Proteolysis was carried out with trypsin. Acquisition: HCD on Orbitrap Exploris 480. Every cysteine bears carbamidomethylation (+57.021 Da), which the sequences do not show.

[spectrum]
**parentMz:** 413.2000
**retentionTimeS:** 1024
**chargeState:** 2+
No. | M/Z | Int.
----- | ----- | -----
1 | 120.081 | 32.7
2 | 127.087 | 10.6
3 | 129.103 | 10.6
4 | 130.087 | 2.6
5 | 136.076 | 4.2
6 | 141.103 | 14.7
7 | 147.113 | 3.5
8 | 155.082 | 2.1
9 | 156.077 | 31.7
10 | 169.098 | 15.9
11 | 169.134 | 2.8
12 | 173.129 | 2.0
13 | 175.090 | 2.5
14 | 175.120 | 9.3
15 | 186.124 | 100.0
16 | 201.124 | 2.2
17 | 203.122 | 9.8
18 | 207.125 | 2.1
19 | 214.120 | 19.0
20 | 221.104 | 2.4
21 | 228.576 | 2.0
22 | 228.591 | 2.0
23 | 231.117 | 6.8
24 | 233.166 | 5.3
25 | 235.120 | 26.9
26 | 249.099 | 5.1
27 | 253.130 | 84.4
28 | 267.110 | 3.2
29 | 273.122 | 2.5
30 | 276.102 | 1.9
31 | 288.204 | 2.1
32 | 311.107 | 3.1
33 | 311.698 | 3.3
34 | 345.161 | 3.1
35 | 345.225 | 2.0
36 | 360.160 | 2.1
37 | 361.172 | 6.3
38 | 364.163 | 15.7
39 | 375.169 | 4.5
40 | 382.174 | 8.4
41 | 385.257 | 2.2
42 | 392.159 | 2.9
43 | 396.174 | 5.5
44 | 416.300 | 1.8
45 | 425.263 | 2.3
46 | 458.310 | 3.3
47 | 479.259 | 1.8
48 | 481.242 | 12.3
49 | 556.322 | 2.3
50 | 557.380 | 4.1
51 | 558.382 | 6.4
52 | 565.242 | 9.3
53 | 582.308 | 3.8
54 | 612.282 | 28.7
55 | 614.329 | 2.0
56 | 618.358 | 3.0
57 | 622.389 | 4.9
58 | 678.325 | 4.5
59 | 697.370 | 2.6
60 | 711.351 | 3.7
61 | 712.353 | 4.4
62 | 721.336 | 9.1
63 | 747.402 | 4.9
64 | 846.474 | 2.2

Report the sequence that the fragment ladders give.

The precursor sits at m/z 413.2000 with charge 2+, so the neutral mass is 824.385 Da.

y series | from C-terminus | start H2O + H+ (19.018):
y1 156.077: +137.059 = H
y2 253.130: +97.053 = P
y3 382.174: +129.044 = E
y4 481.242: +99.068 = V
y5 612.282: +131.040 = M
y6 711.351: +99.069 = V
Subtract the last y ion from the whole peptide (MH+): 114.04 = N

b series (read from the N-terminus; start 1.007, a proton):
b2 214.120: +213.113 = a gap, perhaps G + R, or N + V
b3 345.161: +131.041 = M

Matched to NVMVEPH, 824.385 Da calc.

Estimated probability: 99%
Fragment matches: y1 156.08; a2 186.12; int. VM-CO 203.12; b2 214.12; int. VM 231.12; y2-H2O 235.12; y2 253.13; b3 345.16; int. MVE 360.16; y3-H2O 364.16; y3 382.17; y4 481.24; y5 612.28; y6 711.35